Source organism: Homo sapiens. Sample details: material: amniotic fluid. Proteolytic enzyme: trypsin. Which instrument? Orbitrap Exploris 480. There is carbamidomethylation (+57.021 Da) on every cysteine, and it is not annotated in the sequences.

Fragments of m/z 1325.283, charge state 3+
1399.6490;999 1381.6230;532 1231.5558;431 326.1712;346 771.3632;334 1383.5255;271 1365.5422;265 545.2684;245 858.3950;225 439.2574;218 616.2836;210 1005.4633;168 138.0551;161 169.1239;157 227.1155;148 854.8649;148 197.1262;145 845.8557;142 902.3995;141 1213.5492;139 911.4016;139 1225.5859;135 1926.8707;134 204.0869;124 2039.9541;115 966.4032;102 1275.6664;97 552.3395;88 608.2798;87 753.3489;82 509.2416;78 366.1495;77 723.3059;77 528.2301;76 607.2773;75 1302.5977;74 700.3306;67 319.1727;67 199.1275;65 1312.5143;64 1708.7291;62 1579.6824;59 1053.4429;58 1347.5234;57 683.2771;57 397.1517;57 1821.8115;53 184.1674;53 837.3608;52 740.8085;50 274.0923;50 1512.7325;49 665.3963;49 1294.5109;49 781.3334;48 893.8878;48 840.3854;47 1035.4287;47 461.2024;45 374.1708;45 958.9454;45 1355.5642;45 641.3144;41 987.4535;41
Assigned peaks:
m/z 319.1727: y3 +SGR
m/z 545.2684: y5 +PE
m/z 771.3632: y7 +PE
m/z 858.3950: y8 +S
m/z 1005.4633: y9 +F
m/z 1231.5558: y11 +PE
m/z 616.2836: y11 2+
m/z 1302.5977: y12 +A
m/z 1399.6490: y13 +P
m/z 700.3306: y13 2+
m/z 1512.7325: y14 +L
m/z 608.2798: b5
m/z 1035.4287: b9
m/z 1294.5109: b12 +GDS
m/z 1365.5422: b13 +A
m/z 683.2771: b13 2+
m/z 781.3334: b15 2+ +PV
m/z 845.8557: b16 2+ +E
m/z 902.3995: b17 2+ +L
m/z 958.9454: b18 2+ +I
m/z 753.3489: y7-H2O
m/z 840.3854: y8-H2O
m/z 987.4535: y9-H2O
m/z 1213.5492: y11-H2O
m/z 607.2773: y11-H2O 2+
m/z 1926.8707: y18-H2O
m/z 2039.9541: y19-H2O
m/z 1347.5234: b13-H2O
m/z 893.8878: b17-NH3 2+
m/z 326.1712: int. PVE
m/z 374.1708: int. PEF
m/z 439.2574: int. PVEL
m/z 461.2024: int. PEFS
m/z 552.3395: int. PVELI
Likeliest peptide: LHDNQN[Ammonia-loss]GWSGDSAPVELILSDETLPAPEFSPEPESGR
Match confidence: 35%